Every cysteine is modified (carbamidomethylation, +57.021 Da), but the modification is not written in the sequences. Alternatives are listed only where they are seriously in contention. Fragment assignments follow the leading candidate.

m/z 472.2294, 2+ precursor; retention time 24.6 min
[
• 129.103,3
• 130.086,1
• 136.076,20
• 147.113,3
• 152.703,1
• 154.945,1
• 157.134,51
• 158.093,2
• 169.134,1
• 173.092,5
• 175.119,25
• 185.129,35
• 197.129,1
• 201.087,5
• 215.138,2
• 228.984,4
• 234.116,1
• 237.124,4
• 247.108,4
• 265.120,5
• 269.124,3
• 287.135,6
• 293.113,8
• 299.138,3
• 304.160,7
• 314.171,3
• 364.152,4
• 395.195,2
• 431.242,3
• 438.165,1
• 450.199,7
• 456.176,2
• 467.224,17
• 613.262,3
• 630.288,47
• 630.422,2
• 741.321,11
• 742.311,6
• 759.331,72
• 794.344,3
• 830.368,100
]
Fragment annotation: y6 at 830.37; y5 at 759.33; a2 at 157.13; y4 at 630.29; b2 at 185.13; y1 at 175.12; Imm-Y at 136.08; y3 at 467.22; y5-18 at 741.32; int(EY) at 293.11; y3-17 at 450.20; y2 at 304.16; y5-17 at 742.31; y2-17 at 287.14; int(EY-28) at 265.12; int(AE) at 201.09; int(AE-28) at 173.09; int(AEY) at 364.15; y4-17 at 613.26; b3 at 314.17; int(EYY) at 456.18; y1-17 at 158.09; int(EYY-18) at 438.17
Peptide matches:
#1 IAEYYER | more likely than not, 65%
#2 LAEYYER | less likely, 35%
Precursor neutral mass: 942.444 Da

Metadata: Protein cleavage by trypsin. MS/MS on Orbitrap Exploris 480, fragmentation by HCD.